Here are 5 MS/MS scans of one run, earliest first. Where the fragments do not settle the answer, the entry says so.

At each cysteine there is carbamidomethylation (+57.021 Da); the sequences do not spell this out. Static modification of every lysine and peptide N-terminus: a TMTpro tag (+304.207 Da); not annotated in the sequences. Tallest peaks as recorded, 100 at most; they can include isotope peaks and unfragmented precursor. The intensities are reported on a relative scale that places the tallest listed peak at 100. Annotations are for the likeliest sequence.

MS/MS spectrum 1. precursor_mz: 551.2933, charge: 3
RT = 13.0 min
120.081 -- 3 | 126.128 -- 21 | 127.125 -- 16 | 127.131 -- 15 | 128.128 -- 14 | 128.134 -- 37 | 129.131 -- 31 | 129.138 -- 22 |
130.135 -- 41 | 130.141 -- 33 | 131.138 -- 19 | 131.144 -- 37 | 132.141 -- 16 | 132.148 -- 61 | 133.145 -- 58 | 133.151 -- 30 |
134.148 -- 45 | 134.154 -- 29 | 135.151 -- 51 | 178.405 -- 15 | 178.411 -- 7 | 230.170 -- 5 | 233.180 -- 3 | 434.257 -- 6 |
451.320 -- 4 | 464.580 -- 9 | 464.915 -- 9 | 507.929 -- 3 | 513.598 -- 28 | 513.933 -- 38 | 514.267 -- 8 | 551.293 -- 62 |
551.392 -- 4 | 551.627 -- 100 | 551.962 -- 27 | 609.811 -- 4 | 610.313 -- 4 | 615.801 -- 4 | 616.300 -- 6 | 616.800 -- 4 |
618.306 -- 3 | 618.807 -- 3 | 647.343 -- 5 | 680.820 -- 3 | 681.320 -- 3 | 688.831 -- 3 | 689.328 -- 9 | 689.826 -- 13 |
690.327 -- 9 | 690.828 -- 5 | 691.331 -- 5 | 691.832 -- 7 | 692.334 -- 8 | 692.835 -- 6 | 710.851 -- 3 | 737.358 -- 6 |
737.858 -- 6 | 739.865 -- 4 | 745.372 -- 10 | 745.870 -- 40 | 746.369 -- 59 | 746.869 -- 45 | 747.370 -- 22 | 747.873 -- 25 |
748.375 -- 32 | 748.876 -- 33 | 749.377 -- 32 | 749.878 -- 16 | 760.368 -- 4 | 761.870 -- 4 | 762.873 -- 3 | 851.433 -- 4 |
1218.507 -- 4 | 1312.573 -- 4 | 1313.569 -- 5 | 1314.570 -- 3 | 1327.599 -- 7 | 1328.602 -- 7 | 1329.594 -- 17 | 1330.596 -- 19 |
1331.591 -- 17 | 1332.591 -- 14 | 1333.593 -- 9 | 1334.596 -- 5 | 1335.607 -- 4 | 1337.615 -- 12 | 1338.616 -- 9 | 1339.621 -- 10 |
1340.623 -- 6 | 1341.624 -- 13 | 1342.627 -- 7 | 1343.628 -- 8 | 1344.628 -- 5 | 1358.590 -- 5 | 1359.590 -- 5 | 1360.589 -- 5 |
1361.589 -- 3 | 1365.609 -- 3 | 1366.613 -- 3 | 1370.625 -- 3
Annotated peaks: -
Putative IDs: none found
Precursor neutral mass: 1650.858 Da

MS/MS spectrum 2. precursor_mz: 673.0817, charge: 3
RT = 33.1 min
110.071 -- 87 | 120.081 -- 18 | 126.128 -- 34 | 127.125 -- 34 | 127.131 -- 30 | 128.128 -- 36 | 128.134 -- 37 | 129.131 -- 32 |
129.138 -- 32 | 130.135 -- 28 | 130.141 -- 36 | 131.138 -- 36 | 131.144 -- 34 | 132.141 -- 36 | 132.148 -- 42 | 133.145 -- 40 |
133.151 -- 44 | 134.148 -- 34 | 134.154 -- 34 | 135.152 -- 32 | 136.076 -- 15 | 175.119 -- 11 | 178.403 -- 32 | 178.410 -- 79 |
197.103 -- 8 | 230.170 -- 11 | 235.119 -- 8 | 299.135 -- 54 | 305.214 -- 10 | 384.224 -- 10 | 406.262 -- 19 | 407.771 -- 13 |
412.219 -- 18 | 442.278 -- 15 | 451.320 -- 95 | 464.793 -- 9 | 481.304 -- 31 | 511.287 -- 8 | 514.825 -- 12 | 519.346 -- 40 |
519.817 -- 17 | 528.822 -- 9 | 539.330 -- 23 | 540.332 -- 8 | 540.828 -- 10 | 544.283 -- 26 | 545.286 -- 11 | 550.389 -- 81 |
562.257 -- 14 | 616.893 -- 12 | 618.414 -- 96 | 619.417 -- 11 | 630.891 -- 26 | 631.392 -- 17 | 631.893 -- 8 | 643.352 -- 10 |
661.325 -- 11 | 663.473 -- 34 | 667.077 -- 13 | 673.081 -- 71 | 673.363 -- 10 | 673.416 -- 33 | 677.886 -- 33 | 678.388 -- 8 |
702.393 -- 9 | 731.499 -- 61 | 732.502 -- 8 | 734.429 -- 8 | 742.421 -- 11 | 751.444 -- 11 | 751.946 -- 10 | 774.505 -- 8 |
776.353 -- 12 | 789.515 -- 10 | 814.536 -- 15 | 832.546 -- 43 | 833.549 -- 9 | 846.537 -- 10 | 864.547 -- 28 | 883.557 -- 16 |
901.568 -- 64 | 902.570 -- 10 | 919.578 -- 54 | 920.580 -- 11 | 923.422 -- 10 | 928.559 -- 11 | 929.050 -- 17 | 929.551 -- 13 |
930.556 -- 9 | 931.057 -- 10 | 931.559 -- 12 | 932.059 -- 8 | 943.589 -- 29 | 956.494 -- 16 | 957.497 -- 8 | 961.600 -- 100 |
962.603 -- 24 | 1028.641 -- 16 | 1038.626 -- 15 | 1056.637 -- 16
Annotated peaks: -
Putative IDs: not identified
Precursor neutral mass: 2016.223 Da

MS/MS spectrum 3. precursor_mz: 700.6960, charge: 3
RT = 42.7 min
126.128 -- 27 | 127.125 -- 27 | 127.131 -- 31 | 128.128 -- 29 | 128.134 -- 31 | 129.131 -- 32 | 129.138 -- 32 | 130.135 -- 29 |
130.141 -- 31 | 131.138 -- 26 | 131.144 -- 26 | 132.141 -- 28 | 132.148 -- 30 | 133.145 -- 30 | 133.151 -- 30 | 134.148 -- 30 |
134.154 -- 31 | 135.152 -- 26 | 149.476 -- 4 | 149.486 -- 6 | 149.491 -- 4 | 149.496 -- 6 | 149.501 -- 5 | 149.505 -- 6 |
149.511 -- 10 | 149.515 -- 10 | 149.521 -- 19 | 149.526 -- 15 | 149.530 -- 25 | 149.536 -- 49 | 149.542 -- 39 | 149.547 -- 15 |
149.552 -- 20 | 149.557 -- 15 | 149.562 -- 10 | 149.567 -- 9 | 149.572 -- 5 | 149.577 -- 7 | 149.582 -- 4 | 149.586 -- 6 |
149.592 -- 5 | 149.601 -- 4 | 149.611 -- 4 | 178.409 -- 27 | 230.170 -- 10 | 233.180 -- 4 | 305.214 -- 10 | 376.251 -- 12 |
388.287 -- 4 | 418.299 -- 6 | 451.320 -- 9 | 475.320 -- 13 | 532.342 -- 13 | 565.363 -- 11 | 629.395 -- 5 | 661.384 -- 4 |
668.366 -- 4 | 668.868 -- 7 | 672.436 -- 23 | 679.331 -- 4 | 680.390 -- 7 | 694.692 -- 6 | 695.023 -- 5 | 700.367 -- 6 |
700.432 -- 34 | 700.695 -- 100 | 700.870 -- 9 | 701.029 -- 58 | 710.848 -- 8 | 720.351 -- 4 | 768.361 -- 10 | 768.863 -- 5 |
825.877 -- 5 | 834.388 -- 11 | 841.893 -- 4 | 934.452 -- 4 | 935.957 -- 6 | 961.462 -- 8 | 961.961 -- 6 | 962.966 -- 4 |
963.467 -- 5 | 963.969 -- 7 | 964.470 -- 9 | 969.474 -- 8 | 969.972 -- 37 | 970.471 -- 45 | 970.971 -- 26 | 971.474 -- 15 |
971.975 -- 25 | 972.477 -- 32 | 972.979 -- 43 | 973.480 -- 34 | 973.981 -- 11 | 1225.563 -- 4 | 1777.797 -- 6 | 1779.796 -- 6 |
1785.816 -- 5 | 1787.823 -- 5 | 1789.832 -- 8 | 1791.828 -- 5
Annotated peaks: {"126.128": "reporter", "127.125": "reporter", "127.131": "reporter", "128.128": "reporter", "128.134": "reporter", "129.131": "reporter", "129.138": "reporter", "130.135": "reporter", "130.141": "reporter", "131.138": "reporter", "131.144": "reporter", "132.141": "reporter", "132.148": "reporter", "133.145": "reporter", "133.151": "reporter", "134.148": "reporter", "134.154": "reporter", "135.152": "reporter", "305.214": "cleaved tag", "418.299": "b1", "451.320": "y1", "532.342": "b2", "565.363": "y2", "661.384": "b3", "680.390": "y3", "694.692": "precursor-H2O+++", "695.023": "precursor-H2O+++ 13C", "700.695": "precursor+++", "701.029": "precursor+++ 13C", "720.351": "y10++", "841.893": "y12++", "1225.563": "y8"}
Putative IDs:
  LNETLSSFSDDNK plus a sodium ion in place of a proton (+21.982 Da), site not determined (toss-up)
Precursor neutral mass: 2099.066 Da

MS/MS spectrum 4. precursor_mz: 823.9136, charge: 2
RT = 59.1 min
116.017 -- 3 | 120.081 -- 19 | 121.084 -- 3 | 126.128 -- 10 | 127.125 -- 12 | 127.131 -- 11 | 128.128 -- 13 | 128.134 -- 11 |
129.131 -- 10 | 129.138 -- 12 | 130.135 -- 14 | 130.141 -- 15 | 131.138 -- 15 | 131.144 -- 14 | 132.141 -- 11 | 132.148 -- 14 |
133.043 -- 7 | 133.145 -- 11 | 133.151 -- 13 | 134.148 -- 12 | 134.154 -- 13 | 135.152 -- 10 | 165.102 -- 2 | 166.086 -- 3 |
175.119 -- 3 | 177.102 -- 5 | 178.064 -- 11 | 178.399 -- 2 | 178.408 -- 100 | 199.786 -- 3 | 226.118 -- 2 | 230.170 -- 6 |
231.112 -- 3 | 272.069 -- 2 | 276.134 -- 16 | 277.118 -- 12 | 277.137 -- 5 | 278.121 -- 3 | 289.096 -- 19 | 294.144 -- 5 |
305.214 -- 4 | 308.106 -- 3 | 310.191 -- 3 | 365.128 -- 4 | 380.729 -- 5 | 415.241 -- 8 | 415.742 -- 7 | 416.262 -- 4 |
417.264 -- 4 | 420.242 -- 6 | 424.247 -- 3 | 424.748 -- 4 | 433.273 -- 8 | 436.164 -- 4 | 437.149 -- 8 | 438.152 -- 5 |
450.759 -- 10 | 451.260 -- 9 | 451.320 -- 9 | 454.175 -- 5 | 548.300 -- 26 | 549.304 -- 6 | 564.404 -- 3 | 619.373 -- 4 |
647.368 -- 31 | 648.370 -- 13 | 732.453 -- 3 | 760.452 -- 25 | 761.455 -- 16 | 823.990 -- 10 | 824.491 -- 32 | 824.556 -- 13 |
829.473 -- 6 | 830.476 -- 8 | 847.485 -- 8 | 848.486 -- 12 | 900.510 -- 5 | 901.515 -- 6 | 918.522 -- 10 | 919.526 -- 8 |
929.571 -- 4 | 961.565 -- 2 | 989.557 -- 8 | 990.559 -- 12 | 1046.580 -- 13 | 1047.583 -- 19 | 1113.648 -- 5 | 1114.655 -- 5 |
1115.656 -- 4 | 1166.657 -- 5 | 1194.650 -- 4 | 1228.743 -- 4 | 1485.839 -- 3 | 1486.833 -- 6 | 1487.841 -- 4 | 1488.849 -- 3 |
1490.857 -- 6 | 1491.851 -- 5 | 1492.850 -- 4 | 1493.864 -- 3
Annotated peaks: {"120.081": "imm(F)", "121.084": "imm(F) 13C", "126.128": "reporter", "127.125": "reporter", "127.131": "reporter", "128.128": "reporter", "128.134": "reporter", "129.131": "reporter", "129.138": "reporter", "130.135": "reporter", "130.141": "reporter", "131.138": "reporter", "131.144": "reporter", "132.141": "reporter", "132.148": "reporter", "133.043": "imm(C(cam))", "133.145": "reporter", "133.151": "reporter", "134.148": "reporter", "134.154": "reporter", "135.152": "reporter", "166.086": "y1", "276.134": "y2-H2O", "277.118": "y2-NH3", "277.137": "y2-H2O 13C", "278.121": "y2-NH3 13C", "294.144": "y2", "305.214": "cleaved tag", "365.128": "internal GFC", "433.273": "b1", "436.164": "y3-H2O", "437.149": "y3-NH3", "454.175": "y3", "548.300": "b2", "549.304": "b2 13C", "619.373": "a3", "647.368": "b3", "648.370": "b3 13C", "732.453": "a4", "760.452": "b4", "761.455": "b4 13C", "829.473": "b5-H2O", "847.485": "b5", "900.510": "b6-H2O", "918.522": "b6", "919.526": "b6 13C", "961.565": "a7", "989.557": "b7", "1046.580": "b8"}
Putative IDs:
  QDVISAAGFCQF (near certain)
Protein match: Zinc finger protein castor homolog 1 (CASZ1, Q86V15) | Species: Homo sapiens | Precursor neutral mass: 1645.813 Da

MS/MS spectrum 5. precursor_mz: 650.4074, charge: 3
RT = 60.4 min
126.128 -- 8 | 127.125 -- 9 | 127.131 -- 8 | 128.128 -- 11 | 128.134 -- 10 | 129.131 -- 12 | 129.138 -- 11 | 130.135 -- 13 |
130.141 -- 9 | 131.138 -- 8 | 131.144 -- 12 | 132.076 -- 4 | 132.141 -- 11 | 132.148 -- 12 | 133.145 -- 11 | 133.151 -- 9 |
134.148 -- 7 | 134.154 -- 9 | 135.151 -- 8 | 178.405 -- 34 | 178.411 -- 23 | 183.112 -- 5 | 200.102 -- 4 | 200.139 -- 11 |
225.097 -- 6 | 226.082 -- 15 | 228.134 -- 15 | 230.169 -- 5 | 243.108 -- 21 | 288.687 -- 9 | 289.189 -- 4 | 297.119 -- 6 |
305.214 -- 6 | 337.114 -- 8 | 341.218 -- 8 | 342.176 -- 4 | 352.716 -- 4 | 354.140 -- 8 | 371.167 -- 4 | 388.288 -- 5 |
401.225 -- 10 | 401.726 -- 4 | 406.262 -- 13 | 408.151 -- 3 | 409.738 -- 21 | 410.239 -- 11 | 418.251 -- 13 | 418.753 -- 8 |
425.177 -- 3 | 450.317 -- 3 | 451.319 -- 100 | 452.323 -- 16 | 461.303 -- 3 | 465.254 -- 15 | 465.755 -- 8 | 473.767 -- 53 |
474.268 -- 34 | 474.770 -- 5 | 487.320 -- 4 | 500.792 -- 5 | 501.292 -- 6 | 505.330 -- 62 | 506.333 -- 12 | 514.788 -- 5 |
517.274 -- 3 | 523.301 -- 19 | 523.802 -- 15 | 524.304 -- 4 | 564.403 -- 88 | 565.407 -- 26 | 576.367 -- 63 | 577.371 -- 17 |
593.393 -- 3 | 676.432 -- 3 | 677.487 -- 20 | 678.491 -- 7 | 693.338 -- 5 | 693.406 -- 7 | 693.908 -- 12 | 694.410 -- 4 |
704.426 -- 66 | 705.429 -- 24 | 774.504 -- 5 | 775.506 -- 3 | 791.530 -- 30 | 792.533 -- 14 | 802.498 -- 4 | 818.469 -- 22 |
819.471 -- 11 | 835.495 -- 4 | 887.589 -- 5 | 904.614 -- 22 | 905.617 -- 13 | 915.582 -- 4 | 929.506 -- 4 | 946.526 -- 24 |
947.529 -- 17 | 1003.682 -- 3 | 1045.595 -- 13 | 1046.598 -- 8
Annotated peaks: {"126.128": "reporter", "127.125": "reporter", "127.131": "reporter", "128.128": "reporter", "128.134": "reporter", "129.131": "reporter", "129.138": "reporter", "130.135": "reporter", "130.141": "reporter", "131.138": "reporter", "131.144": "reporter", "132.141": "reporter", "132.148": "reporter", "133.145": "reporter", "133.151": "reporter", "134.148": "reporter", "134.154": "reporter", "135.151": "reporter", "200.102": "internal AQ", "200.139": "internal QV-CO", "228.134": "internal QV", "243.108": "internal QN", "305.214": "cleaved tag", "341.218": "internal QVL", "342.176": "internal NQV", "371.167": "internal QNQ", "406.262": "b1", "451.319": "y1", "452.323": "y1 13C", "487.320": "b2-H2O", "505.330": "b2", "506.333": "b2 13C", "564.403": "y2", "565.407": "y2 13C", "576.367": "b3", "577.371": "b3 13C", "676.432": "a4", "677.487": "y3", "678.491": "y3 13C", "704.426": "b4", "705.429": "b4 13C", "774.504": "y4-NH3", "775.506": "y4-NH3 13C", "791.530": "y4", "792.533": "y4 13C", "818.469": "b5", "819.471": "b5 13C", "887.589": "y5-NH3", "904.614": "y5", "905.617": "y5 13C", "929.506": "b6-NH3", "946.526": "b6", "947.529": "b6 13C", "1003.682": "y6", "1045.595": "b7", "1046.598": "b7 13C"}
Putative IDs:
  TVAQNQVLNLIK (near certain)
Protein match: Replication protein A 32 kDa subunit (RPA2, P15927) | Species: Homo sapiens | Precursor neutral mass: 1948.200 Da

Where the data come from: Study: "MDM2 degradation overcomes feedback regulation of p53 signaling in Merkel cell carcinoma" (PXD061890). Sample: Homo sapiens. The study tests whether degrading MDM2 (KTX-049, KT-253) activates p53 more potently than inhibiting it (DS-3032) in Merkel cell carcinoma. In this dataset, virus-positive MCC cell lines MKL-1 and WaGa were treated in triplicate with DMSO, KTX-049 or DS-3032 for 1 or 24 h. Their proteomes were profiled by TMT multiplexing, with each run being one fraction of a cell-line plex. The digest was prepared with trypsin. Acquisition details: instrument Orbitrap Fusion Lumos, fragmentation HCD.